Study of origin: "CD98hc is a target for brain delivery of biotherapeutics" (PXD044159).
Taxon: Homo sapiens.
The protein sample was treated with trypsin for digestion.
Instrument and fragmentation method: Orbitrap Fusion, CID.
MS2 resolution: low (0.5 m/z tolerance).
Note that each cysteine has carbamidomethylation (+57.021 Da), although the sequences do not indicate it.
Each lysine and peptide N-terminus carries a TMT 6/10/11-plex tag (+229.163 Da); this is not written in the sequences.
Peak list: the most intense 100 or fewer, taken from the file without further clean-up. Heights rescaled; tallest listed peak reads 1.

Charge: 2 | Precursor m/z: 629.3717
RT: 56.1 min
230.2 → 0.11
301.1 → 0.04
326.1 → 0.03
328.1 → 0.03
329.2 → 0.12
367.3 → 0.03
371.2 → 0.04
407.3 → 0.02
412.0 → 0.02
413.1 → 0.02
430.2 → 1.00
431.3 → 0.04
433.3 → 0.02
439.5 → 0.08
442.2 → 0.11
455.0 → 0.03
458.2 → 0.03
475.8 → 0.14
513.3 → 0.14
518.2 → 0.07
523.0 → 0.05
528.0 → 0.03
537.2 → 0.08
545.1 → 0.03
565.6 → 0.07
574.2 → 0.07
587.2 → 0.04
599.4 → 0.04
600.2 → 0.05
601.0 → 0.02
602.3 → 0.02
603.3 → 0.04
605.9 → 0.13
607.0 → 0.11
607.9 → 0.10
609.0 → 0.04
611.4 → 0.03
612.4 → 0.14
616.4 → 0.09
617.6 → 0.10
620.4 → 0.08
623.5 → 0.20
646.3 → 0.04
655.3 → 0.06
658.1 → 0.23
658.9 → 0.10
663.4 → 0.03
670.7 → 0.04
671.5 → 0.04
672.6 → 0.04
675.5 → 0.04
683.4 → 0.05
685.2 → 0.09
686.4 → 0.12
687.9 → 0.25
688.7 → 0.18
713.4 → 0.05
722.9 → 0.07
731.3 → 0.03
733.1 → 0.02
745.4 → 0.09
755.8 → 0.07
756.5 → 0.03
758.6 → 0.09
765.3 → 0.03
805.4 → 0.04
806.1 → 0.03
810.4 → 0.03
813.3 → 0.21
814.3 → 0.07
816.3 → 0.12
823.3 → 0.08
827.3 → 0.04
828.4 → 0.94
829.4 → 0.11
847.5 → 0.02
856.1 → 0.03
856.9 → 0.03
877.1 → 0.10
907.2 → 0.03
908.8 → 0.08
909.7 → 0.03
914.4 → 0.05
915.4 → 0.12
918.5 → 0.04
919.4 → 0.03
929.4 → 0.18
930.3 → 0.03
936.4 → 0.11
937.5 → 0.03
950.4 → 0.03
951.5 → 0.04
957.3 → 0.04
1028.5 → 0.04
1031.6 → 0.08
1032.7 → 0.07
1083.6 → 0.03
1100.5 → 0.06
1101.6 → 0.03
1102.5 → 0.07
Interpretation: VLAVTDSPAR (confidence 0.99)
PTMs: only the fixed ones; Chemical formula: C52[13C]4H97N14[15N]O17; Monoisotopic mass: 1256.7291 Da; Mass error: -0.2 ppm; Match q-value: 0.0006; Taxon: Homo sapiens; Measured neutral mass: 1256.729 Da; Residues whose order the peaks leave open: P8-A9
Peaks accounted for: y(4) (430.2), y(6) (646.3), y(7) (745.4), y(8) (816.3), y(9) (929.4), b(1) (329.2), b(2) (442.2), b(3) (513.3), b(4) (612.4), b(5) (713.4), b(6) (828.4), b(7) (915.4), b(9) (1083.6), y(3)-NH3 (326.1), y(4)-NH3 (413.1), b(6)-H2O (810.4), a(1) (301.1), y(4)+i (431.3), b(6)+i (829.4), y(9)+i (930.3)